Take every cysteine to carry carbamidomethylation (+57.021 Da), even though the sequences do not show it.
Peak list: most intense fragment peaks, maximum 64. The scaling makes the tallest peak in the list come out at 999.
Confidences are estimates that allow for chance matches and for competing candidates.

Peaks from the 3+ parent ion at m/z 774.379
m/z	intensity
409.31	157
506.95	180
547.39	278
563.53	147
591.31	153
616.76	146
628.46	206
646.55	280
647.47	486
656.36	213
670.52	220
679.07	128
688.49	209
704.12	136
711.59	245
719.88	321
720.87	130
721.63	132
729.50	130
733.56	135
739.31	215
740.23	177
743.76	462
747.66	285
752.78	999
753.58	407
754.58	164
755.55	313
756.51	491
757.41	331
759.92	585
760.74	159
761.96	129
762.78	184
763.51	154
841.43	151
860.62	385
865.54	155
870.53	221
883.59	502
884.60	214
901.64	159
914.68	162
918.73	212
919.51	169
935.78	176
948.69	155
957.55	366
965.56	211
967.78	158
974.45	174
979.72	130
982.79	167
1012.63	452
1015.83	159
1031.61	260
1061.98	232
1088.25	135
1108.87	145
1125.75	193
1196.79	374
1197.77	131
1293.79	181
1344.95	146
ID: [+43.0058]-RAGINTVQELANKTEEDMMK
Match confidence: likely, 80%
Next best: another sequence or form (long shot, 20%)
Observed mass: 2320.115 Da
Fragment assignments:
409.31	y3
1061.98	y19^2
755.55	b7
1012.63	b9
1125.75	b10
1196.79	b11
1088.25	b19^2
628.46	a6
563.53	b10^2 or y9^2
719.88	y12^2 or b13^2
865.54	b8-18 or y7-18
883.59	b8 or y7
1197.77	b11 13C

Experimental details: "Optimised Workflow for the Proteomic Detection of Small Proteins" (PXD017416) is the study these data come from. Material from Bacillus subtilis subsp. subtilis str. 168 was analysed. The sample was digested using trypsin. Fragmented by CID. Low-resolution MS/MS; allow 0.5 m/z on fragment masses.